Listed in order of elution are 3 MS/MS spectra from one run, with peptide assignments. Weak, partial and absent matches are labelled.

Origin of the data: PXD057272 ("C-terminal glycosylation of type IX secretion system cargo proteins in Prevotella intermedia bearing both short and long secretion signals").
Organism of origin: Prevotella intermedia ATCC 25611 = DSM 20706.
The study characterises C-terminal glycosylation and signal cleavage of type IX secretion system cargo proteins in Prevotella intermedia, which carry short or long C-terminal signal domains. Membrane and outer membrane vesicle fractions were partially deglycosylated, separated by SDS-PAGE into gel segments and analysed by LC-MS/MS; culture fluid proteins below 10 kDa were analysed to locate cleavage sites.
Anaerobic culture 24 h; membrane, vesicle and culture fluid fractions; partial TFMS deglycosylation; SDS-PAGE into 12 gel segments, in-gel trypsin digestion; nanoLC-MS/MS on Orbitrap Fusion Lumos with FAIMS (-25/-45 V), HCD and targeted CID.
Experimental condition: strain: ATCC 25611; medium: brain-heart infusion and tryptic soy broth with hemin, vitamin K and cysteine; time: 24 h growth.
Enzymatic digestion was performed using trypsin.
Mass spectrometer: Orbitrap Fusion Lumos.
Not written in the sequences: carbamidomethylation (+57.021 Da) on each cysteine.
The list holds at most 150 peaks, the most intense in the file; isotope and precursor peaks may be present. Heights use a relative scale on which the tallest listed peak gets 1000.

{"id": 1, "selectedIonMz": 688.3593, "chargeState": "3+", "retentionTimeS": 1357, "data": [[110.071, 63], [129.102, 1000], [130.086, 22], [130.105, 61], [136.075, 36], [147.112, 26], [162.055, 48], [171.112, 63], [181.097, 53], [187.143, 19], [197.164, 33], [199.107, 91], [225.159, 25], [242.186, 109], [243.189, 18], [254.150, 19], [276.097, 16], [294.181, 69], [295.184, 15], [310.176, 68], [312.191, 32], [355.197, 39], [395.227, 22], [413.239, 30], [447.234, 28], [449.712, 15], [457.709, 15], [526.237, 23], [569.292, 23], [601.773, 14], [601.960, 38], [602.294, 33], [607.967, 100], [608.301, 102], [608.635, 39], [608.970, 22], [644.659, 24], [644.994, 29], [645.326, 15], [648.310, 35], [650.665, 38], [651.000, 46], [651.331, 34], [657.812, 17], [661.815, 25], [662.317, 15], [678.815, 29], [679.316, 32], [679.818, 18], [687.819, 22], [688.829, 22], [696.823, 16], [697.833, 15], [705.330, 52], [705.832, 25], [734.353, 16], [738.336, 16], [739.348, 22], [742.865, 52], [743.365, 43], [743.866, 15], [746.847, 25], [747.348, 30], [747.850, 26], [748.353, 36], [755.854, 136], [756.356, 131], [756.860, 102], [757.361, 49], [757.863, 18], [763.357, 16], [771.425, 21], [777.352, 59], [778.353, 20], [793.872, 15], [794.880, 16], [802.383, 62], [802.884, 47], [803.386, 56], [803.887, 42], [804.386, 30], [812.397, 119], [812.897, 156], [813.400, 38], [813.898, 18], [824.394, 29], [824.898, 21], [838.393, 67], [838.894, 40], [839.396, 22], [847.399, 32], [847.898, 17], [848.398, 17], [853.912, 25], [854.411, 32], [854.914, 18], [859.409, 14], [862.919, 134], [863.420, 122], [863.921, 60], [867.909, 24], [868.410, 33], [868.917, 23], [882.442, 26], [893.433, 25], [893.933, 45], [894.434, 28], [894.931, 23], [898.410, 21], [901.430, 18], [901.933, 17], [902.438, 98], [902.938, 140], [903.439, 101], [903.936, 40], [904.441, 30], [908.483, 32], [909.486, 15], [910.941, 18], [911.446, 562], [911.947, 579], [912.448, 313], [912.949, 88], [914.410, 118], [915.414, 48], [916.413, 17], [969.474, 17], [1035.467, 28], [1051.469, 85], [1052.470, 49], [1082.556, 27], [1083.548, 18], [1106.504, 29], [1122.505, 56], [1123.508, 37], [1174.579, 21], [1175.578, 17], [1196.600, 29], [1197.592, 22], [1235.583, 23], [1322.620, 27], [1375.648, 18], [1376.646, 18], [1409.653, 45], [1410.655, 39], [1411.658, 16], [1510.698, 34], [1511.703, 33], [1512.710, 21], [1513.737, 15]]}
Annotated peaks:
  147.112 y1
  294.181 y2
  447.234 y3
  648.310 y5
  777.352 y6
  914.410 y7
  457.709 y7++
  1051.469 y8
  526.237 y8++
  1122.505 y9
  1235.583 y10
  1322.620 y11
  661.815 y11++
  1409.653 y12
  705.330 y12++
  1510.698 y13
  755.854 y13++
  812.397 y14++
  862.919 y15++
  911.446 y16++
  607.967 y16+++
  650.665 y17+++
  242.186 b2
  129.102 y1-H2O
  130.086 y1-NH3
  696.823 y12-NH3++
  746.847 y13-H2O++
  747.348 y13-NH3++
  853.912 y15-H2O++
  854.411 y15-NH3++
  902.438 y16-H2O++
  902.938 y16-NH3++
  225.159 b2-NH3
  171.112 int. PT-CO
  181.097 int. PT-H2O
  199.107 int. PT
  312.191 int. PTI
  413.239 int. PTIT
  110.071 imm H
  130.105 y1-H2O iso1
  243.189 b2 iso1
  295.184 y2 iso1
  608.301 y16+++ iso1
  608.635 y16+++ iso2
  608.970 y16+++ iso3
  651.000 y17+++ iso1
  651.331 y17+++ iso2
  662.317 y11++ iso1
  705.832 y12++ iso1
  747.850 y13-NH3++ iso1
  748.353 y13-NH3++ iso2
  756.356 y13++ iso1
  756.860 y13++ iso2
  757.361 y13++ iso3
  778.353 y6 iso1
  812.897 y14++ iso1
  813.400 y14++ iso2
  813.898 y14++ iso3
  854.914 y15-NH3++ iso1
  863.420 y15++ iso1
  863.921 y15++ iso2
  903.439 y16-NH3++ iso1
  903.936 y16-NH3++ iso2
  904.441 y16-NH3++ iso3
  911.947 y16++ iso1
  912.448 y16++ iso2
  912.949 y16++ iso3
  915.414 y7 iso1
  916.413 y7 iso2
  1052.470 y8 iso1
  1123.508 y9 iso1
  1410.655 y12 iso1
  1411.658 y12 iso2
  1511.703 y13 iso1
  1512.710 y13 iso2
Best candidate: IKPTITSSLAHHESNH(+15.99)FK
Match probability: 75%

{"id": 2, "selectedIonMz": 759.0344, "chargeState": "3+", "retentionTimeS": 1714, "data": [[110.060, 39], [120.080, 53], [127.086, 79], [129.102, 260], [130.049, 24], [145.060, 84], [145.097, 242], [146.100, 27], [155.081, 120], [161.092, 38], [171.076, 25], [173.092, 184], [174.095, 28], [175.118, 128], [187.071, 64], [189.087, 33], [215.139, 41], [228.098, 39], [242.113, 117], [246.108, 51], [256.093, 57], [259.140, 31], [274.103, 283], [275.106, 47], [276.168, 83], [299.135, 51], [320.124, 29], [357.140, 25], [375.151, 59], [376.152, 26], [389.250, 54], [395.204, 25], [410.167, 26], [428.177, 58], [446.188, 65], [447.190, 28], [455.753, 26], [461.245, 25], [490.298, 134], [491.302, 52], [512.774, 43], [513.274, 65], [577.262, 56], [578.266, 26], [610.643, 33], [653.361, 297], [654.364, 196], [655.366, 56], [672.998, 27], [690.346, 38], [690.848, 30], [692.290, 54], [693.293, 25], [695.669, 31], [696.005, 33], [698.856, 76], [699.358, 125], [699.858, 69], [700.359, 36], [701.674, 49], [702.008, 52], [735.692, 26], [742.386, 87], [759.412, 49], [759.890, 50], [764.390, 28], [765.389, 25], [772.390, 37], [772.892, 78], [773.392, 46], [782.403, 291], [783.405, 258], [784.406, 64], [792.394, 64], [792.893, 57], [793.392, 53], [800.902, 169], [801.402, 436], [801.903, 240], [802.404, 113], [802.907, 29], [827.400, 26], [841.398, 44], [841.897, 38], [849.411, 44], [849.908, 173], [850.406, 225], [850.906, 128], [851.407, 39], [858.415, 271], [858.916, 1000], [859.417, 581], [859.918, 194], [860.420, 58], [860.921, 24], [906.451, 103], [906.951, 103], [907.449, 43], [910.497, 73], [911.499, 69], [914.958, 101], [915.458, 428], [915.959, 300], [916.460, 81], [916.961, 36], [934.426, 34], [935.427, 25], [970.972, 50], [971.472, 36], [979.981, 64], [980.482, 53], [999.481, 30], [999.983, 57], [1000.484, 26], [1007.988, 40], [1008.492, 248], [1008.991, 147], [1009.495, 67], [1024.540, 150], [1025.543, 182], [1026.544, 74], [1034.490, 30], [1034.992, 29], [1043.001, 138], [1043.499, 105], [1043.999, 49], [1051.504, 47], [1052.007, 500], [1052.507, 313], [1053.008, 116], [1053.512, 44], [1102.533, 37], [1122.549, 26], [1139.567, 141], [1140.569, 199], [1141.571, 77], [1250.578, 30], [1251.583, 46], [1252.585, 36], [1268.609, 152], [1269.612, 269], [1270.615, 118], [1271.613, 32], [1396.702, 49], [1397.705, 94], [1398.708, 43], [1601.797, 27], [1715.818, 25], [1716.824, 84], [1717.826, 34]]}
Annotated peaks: no ion series assigned
Best candidate: unassigned

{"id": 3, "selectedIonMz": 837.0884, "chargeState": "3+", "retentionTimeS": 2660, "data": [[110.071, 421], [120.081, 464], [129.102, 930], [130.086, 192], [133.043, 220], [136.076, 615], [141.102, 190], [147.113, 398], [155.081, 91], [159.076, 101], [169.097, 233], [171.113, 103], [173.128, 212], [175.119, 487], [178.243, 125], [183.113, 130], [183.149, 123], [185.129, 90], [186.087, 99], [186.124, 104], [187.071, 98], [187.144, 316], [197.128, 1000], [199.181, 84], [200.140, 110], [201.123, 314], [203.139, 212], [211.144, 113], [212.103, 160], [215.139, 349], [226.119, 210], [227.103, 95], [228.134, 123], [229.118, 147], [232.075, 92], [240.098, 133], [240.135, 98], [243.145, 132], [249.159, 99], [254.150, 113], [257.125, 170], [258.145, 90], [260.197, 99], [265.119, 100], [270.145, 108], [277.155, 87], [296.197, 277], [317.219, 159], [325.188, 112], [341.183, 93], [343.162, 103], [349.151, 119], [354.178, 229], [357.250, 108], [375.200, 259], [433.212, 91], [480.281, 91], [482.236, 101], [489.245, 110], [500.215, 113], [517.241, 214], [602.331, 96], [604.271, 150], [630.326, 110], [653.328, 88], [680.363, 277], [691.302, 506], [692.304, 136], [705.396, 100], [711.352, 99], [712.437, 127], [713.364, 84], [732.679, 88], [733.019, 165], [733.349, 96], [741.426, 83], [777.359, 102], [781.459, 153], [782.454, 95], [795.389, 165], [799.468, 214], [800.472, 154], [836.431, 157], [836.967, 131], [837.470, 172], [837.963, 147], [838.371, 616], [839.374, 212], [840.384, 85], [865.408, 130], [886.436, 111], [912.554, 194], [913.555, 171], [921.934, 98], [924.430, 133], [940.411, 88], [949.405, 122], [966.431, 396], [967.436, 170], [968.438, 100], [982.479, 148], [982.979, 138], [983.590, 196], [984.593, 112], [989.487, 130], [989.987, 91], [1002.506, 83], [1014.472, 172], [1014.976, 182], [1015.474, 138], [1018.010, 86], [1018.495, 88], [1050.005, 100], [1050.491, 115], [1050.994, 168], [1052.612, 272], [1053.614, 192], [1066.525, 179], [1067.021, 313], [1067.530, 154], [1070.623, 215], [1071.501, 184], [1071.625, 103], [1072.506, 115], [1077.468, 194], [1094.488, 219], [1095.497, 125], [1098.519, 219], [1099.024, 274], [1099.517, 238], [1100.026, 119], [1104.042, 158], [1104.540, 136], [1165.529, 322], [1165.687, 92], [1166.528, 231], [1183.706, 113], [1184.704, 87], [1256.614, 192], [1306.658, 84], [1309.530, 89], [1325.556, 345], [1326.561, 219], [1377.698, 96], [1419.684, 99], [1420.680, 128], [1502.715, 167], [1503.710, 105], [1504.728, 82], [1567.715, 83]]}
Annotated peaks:
  175.119 y1
  375.200 y3
  604.271 y5
  691.302 y6
  966.431 y8
  1094.488 y9
  1165.529 y10
  1325.556 y11
  186.124 b2
  712.437 b7
  799.468 b8
  912.554 b9
  983.590 b10
  1070.623 b11
  1183.706 b12
  949.405 y8-NH3
  1077.468 y9-NH3
  169.097 b2-NH3
  781.459 b8-H2O
  1052.612 b11-H2O
  1165.687 b12-H2O
  349.151 int. FSN
  120.081 imm F
  133.043 imm C(cam)
  692.304 y6 iso1
  800.472 b8 iso1
  913.555 b9 iso1
  967.436 y8 iso1
  968.438 y8 iso2
  984.593 b10 iso1
  1053.614 b11-H2O iso1
  1071.625 b11 iso1
  1095.497 y9 iso1
  1166.528 y10 iso1
  1184.704 b12 iso1
  1326.561 y11 iso1
Best candidate: KGVNLSLSIASICAQQFSNDAER with an M+1 precursor
Match probability: 99%
Calculated mass: 2507.2438 Da; Intensity explained: 29%